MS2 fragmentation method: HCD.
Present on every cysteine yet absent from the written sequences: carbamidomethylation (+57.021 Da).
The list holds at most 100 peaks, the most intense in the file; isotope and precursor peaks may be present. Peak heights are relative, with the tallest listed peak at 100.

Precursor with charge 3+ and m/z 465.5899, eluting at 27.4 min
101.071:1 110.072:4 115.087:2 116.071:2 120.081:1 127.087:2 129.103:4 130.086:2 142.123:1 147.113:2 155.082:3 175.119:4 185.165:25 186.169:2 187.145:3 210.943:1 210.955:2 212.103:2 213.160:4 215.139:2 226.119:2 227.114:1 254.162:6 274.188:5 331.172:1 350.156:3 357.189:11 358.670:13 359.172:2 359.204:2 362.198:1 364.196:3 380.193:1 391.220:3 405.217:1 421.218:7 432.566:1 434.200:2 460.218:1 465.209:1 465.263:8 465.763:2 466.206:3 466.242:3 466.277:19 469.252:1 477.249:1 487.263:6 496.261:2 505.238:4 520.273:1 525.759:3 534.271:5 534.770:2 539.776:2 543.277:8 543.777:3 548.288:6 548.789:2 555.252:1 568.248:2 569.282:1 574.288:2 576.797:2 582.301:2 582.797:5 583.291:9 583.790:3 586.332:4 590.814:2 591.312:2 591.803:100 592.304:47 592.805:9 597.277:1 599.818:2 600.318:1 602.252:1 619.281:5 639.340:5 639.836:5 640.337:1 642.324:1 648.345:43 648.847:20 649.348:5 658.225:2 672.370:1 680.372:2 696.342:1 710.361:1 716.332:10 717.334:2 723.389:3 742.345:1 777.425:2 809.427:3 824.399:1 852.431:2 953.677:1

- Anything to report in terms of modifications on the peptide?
  No, none.

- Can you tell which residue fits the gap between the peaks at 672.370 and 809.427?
  Difference 137.057, in line with histidine (H) (residue mass 137.059).

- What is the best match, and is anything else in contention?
  VISSREHVQSRP - 99%

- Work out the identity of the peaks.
  y1: 116.071
y3: 359.204
y4: 487.263
y5: 586.332
y6: 723.389
y6(2+): 362.198
y7: 852.431
y9(2+): 548.288
y10(2+): 591.803
y11(2+): 648.345
y11(3+): 432.566
b2: 213.160
b6: 672.370
b7: 809.427
b7(2+): 405.217
y2-H2O: 254.162
y4-H2O: 469.252
y8-NH3(2+): 496.261
y9-NH3(2+): 539.776
y10-H2O(2+): 582.797
y10-NH3(2+): 583.291
y11-H2O(2+): 639.340
a2: 185.165
int SSR: 331.172
int SSRE: 460.218
Q immonium: 101.071
H immonium: 110.072
a2 13C: 186.169
y9(2+) 13C: 548.789
y10-NH3(2+) 13C: 583.790
y10(2+) 13C: 592.304
y10(2+) 13C2: 592.805
y11-H2O(2+) 13C: 639.836
y11-H2O(2+) 13C2: 640.337
y11(2+) 13C: 648.847
y11(2+) 13C2: 649.348